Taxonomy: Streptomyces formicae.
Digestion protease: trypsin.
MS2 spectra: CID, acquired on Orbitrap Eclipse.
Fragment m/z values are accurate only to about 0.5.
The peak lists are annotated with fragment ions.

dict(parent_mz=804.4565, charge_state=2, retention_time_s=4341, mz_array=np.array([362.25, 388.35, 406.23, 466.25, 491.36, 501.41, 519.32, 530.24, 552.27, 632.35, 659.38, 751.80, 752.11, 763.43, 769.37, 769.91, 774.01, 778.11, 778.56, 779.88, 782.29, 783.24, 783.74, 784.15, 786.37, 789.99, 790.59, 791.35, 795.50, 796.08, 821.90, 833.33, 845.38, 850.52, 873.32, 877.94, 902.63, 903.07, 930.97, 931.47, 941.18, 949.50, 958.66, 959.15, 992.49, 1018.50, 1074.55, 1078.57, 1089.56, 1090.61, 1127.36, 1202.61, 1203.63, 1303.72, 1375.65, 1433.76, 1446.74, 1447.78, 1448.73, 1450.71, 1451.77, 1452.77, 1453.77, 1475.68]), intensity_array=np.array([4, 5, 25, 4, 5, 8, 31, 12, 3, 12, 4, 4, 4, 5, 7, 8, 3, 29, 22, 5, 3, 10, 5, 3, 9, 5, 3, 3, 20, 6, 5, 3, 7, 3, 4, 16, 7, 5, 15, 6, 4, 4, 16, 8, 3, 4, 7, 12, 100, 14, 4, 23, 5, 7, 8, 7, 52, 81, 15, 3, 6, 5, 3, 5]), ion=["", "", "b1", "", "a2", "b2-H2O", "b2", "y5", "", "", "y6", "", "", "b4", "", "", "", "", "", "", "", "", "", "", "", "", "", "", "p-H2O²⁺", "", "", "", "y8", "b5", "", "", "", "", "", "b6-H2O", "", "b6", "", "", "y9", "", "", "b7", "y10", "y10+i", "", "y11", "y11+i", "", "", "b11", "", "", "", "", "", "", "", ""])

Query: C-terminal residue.
R, that is, arginine.

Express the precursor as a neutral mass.
Neutral mass: 1606.898 Da; formula: (m/z − 1.00728) × 2.

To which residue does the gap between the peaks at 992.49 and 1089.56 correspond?
A residue mass of 97.05, that of proline (P), matches the observed gap of 97.07.

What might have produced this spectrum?
- (tmtpro)-TIPFSVEQGVAR - secure, 99%

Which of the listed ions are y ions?
y5, y6, y8, y9, y10 and y11.